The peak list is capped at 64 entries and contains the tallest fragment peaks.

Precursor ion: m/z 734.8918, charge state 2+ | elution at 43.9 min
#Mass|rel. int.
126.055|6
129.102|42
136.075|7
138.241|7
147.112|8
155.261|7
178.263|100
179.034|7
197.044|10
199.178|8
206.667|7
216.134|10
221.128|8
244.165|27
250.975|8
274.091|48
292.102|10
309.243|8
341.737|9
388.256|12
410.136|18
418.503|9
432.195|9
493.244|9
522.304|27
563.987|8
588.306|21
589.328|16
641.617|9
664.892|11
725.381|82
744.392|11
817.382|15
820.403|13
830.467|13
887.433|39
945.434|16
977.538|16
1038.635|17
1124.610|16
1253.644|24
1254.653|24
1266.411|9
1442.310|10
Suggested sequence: SKEFFQINSLQK
Reliability: highly likely
Competing matches: none close
Modified residues: none
Monoisotopic mass: 1467.7722 Da
Error: -2.1 ppm
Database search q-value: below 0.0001
Order not fixed by the main ion series: S1-K2, Q6-I7, N8-S9, L10-Q11
Identified fragments: y(1)-18 = 129.102, y(1) = 147.112, b(2) = 216.134, y(3) = 388.256, y(5) = 589.328, y(7) = 830.467, y(8) = 977.538, y(9) = 1124.610, y(10) = 1253.644, y(10) iso1 = 1254.653

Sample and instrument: Experimental condition: organism: Papio (baboon). Proteins were digested with trypsin. Spectra from Orbitrap Fusion Lumos, fragmentation method HCD.